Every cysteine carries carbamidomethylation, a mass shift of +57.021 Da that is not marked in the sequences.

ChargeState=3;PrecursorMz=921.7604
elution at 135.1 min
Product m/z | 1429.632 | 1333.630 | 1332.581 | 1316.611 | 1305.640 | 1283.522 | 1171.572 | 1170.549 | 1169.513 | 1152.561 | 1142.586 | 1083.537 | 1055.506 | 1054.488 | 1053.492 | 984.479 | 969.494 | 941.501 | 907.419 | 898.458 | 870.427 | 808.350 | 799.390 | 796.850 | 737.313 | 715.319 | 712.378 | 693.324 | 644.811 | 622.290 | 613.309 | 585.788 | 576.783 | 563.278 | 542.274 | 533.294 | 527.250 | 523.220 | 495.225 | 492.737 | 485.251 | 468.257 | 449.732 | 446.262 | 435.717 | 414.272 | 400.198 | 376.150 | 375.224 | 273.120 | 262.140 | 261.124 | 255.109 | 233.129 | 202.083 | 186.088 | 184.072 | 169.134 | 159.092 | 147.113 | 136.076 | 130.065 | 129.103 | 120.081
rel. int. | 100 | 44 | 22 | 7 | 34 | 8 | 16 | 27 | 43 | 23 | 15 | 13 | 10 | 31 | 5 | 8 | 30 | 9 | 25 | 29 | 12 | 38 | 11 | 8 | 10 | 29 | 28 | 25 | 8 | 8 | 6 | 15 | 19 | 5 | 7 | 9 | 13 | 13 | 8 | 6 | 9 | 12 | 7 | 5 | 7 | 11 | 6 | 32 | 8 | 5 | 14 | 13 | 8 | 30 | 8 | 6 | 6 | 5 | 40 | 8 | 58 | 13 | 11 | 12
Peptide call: VPRDPFWANSYPYDFVDCSAIDK selected as M+1 (confidence 90%)
Mods: only the fixed ones; Molecular formula: C127H176N30O38S; Theoretical neutral mass: 2761.2483 Da; Protein: Lactoperoxidase (LPO, P22079)
Peak identities: 120.081 -> immonium F; 129.103 -> y(1)-H2O; 136.076 -> immonium Y; 147.113 -> y(1); 159.092 -> immonium W; 169.134 -> a(2); 184.072 -> internal NS-H2O; 186.088 -> internal AN; 202.083 -> internal NS; 233.129 -> internal YP-CO; 255.109 -> internal ANS-H2O; 261.124 -> internal YP; 262.140 -> y(2); 273.120 -> internal ANS; 375.224 -> y(3); 376.150 -> internal PYD; 446.262 -> y(4); 449.732 -> b(7) 2+; 468.257 -> b(4); 485.251 -> b(8) 2+; 523.220 -> internal PYDF; 533.294 -> y(5); 542.274 -> b(9) 2+; 576.783 -> b(10)-H2O 2+; 585.788 -> b(10) 2+; 613.309 -> internal PRDPF; 622.290 -> internal PYDFV; 693.324 -> y(6); 712.378 -> b(6); 715.319 -> y(12) 2+; 737.313 -> internal PYDFVD; 796.850 -> y(13) 2+; 799.390 -> internal PRDPFW; 808.350 -> y(7); 898.458 -> b(7); 907.419 -> y(8); 941.501 -> a(8); 969.494 -> b(8); 1054.488 -> y(9); 1083.537 -> b(9); 1152.561 -> b(10)-H2O; 1169.513 -> y(10); 1305.640 -> a(11); 1316.611 -> b(11)-NH3; 1332.581 -> y(11); 1333.630 -> b(11); 1429.632 -> y(12)

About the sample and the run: Biological source: Homo sapiens. Enzyme: trypsin. Ion dissociation was performed by HCD.